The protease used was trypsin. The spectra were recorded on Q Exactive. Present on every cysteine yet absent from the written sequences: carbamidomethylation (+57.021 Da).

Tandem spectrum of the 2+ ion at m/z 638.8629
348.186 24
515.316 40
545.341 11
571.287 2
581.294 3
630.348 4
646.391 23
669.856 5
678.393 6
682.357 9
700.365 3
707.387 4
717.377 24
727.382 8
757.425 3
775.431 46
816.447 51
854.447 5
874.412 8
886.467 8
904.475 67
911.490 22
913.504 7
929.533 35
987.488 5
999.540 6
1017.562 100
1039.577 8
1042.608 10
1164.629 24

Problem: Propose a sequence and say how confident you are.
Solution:
#1 SFLIVSDPSIAK | 0.99

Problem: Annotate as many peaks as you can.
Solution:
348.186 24 b(3)
515.316 40 y(5)
545.341 11 ?
571.287 2 ?
581.294 3 ?
630.348 4 y(6)
646.391 23 ?
669.856 5 ?
678.393 6 ?
682.357 9 ?
700.365 3 ?
707.387 4 ?
717.377 24 y(7)
727.382 8 ?
757.425 3 ?
775.431 46 ?
816.447 51 y(8)
854.447 5 ?
874.412 8 ?
886.467 8 ?
904.475 67 ?
911.490 22 ?
913.504 7 ?
929.533 35 y(9)
987.488 5 ?
999.540 6 ?
1017.562 100 ?
1039.577 8 ?
1042.608 10 y(10)
1164.629 24 ?

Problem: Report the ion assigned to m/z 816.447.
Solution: You are looking at y(8) at m/z 816.447, which corresponds to the last 8 residues (VSDPSIAK), charge 1+.

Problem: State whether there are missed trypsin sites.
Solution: It has none.

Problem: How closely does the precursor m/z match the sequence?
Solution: Theory gives m/z 638.8610; the error is then +3.0 ppm.